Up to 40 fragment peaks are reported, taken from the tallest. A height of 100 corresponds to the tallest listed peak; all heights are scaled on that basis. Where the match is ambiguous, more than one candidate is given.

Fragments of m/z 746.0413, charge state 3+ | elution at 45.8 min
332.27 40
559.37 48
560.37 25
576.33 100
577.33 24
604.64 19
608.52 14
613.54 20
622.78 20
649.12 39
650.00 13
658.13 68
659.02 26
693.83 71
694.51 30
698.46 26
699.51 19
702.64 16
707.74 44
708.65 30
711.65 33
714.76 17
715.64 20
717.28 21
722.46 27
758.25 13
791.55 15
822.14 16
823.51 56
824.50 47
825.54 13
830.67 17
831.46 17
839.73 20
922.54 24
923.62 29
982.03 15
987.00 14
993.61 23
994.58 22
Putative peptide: TYSSRPVTTSYAVTYPSVEK
Est. probability: 90%
Mods: none; Bond coverage: 6 of 19; Source protein: Uncharacterized protein CG45076 (CG45076, C0HK92)
Interpreted peaks: 559.37 (y5), 722.46 (y6), 823.51 (y7), 922.54 (y8), 987.00 (y18^2), 791.55 (b7), 707.74 (b13^2), 758.25 (b14^2), 839.73 (b15^2), 649.12 (b12-H2O^2), 698.46 (b13-H2O^2), 830.67 (b15-H2O^2), 613.54 (b11-H2O^2 or y11-H2O^2), 622.78 (y11^2 or b11^2), 658.13 (b12^2 or y18^3), 993.61 (y9 or b9)

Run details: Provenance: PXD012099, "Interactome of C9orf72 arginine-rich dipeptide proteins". The sample analysed here came from Drosophila melanogaster. Tandem affinity purification (protein G/streptavidin GSTAP tag, TEV cleavage) of dipeptide proteins from fly heads; trypsin digestion; C8 tip cleanup; nanoLC C18 90 min gradient; LTQ Orbitrap Velos top-15 DDA with CID; Mascot search. Sample details: material: brain (adult neurons); genotype: elavGS-driven polyPR (90-100 repeats) with GSTAP tag; treatment: bait: polyPR; extract: tandem affinity purification (GSTAP). For digestion, trypsin was used. The fragmentation method was CID, and the measurements were made on LTQ Orbitrap Velos. MS2 resolution: low (0.5 m/z tolerance).